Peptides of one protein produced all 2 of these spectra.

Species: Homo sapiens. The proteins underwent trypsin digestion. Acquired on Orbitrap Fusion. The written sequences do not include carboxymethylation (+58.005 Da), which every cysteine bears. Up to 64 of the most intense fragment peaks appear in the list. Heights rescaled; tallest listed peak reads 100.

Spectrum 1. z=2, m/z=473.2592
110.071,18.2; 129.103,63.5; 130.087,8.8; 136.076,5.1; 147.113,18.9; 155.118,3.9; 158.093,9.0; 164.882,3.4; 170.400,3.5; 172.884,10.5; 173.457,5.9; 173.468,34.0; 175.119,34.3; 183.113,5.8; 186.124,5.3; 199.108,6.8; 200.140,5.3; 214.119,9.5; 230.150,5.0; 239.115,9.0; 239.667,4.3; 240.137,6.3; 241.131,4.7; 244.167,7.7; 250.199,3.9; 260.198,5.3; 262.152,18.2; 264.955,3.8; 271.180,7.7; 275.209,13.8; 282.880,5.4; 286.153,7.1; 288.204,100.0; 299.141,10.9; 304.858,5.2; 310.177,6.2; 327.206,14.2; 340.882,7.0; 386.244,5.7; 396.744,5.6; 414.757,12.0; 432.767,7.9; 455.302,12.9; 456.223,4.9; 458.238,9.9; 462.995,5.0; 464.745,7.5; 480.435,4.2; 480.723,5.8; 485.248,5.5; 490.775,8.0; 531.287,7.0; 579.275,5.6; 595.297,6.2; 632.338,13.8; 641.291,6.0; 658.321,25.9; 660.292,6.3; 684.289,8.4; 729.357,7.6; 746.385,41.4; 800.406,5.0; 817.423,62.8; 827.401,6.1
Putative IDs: {"KANTQDLR": "99%"}
Assignments: 158.093 (y1-NH3), 175.119 (y1), 183.113 (b2-NH3), 200.140 (b2), 271.180 (y2-NH3), 288.204 (y2), 464.745 (prec-NH3++), 531.287 (y4), 632.338 (y5), 641.291 (b6-NH3), 658.321 (b6), 729.357 (y6-NH3), 746.385 (y6), 817.423 (y7)

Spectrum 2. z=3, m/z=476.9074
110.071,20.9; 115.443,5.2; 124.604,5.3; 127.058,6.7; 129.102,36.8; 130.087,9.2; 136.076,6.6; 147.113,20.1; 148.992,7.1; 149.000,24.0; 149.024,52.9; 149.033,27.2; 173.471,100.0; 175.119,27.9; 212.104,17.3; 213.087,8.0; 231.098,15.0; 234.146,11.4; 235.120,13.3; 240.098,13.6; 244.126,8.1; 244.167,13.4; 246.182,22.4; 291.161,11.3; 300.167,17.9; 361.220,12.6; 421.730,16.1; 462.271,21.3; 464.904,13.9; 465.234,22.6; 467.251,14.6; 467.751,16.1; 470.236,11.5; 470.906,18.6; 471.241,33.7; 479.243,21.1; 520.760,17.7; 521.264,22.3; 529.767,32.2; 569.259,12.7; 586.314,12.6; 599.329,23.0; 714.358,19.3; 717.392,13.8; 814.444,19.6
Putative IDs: {"QEITDKDHTVSR": "99%"}
Assignments: 110.071 (immonium H), 175.119 (y1), 240.098 (b2-H2O), 291.161 (y5-H2O++), 300.167 (y5++), 361.220 (y3), 421.730 (y7++), 462.271 (y4), 470.236 (y8-H2O++), 470.906 (prec-H2O+++), 471.241 (prec-NH3+++), 479.243 (y8++), 520.760 (y9-H2O++), 521.264 (y9-H2O++ M+1), 529.767 (y9++), 569.259 (b5-H2O), 586.314 (y10++), 599.329 (y5), 714.358 (y6)

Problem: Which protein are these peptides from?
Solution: Rho-associated protein kinase 1 (ROCK1, Q13464).

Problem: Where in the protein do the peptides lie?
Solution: QEITDKDHTVSR (929-940), KANTQDLR (1021-1028).

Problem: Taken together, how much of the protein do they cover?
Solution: 20 of 1354 residues covered (1%).